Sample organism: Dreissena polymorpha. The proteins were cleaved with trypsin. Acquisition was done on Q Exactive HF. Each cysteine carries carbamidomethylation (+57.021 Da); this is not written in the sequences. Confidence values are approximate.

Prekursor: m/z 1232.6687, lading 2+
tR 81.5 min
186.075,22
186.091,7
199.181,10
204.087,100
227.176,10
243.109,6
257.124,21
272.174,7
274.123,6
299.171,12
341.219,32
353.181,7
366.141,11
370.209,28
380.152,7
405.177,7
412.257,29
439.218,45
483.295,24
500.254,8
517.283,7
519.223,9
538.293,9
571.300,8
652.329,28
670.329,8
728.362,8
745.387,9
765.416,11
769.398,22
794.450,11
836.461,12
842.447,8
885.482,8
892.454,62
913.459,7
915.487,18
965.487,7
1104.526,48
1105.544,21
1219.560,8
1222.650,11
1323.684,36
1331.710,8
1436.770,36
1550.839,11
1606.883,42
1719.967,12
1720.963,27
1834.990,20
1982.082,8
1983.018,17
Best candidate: LINAAFDLGIITKEEALNVYEK, very high, 99%
Modified residues: none
Precursor mass error: -1.3 ppm
Cleavages seen: 17 of 21
Species: Dreissena polymorpha
Neutral mass: 2463.323 Da
Assigned peaks:
186.075,22 <n/a>
186.091,7 <n/a>
199.181,10 <a(2)>
204.087,100 <n/a>
227.176,10 <b(2)>
243.109,6 <n/a>
257.124,21 <int(NAA)>
272.174,7 <n/a>
274.123,6 <n/a>
299.171,12 <int(INA)>
341.219,32 <b(3)>
353.181,7 <n/a>
366.141,11 <n/a>
370.209,28 <int(INAA)>
380.152,7 <n/a>
405.177,7 <int(AAFD)>
412.257,29 <b(4)>
439.218,45 <y(3)>
483.295,24 <b(5)>
500.254,8 <n/a>
517.283,7 <n/a>
519.223,9 <n/a>
538.293,9 <y(4)>
571.300,8 <n/a>
652.329,28 <y(5)>
670.329,8 <n/a>
728.362,8 <b(7)-NH3>
745.387,9 <b(7)>
765.416,11 <y(6)>
769.398,22 <n/a>
794.450,11 <n/a>
836.461,12 <y(7)>
842.447,8 <n/a>
885.482,8 <n/a>
892.454,62 <n/a>
913.459,7 <n/a>
915.487,18 <b(9)>
965.487,7 <y(8)>
1104.526,48 <n/a>
1105.544,21 <n/a>
1219.560,8 <n/a>
1222.650,11 <y(10)>
1323.684,36 <y(11)>
1331.710,8 <n/a>
1436.770,36 <y(12)>
1550.839,11 <n/a>
1606.883,42 <y(14)>
1719.967,12 <y(15)>
1720.963,27 <n/a>
1834.990,20 <y(16)>
1982.082,8 <y(17)>
1983.018,17 <n/a>